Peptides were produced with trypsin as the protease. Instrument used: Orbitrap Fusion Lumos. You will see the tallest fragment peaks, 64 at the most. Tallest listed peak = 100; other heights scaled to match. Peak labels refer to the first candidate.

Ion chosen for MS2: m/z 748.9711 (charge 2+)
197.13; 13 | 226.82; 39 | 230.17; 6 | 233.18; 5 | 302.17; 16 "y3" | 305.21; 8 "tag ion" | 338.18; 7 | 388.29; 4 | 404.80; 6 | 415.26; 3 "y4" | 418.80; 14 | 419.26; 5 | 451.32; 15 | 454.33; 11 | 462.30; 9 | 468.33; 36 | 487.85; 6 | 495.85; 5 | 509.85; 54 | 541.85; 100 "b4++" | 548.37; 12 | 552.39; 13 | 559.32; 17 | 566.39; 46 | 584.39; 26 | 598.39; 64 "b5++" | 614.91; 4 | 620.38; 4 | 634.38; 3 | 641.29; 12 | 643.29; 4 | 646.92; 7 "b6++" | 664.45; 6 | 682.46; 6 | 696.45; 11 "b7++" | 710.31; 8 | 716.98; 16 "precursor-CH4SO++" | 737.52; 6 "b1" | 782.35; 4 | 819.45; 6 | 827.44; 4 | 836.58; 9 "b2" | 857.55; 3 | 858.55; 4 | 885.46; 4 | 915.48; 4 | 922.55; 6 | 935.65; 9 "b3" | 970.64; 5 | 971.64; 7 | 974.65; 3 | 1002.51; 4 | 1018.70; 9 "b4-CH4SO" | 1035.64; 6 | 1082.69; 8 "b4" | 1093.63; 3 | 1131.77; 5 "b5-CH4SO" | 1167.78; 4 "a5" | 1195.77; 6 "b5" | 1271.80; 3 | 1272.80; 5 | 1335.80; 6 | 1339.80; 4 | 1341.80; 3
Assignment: [TMTpro]-K[TMTpro]VVM[Oxidation]IPVS (prob. 99%)
Share of listed intensity explained: 37%
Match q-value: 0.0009
Precursor neutral mass: 1495.928 Da
Order taken from the database: none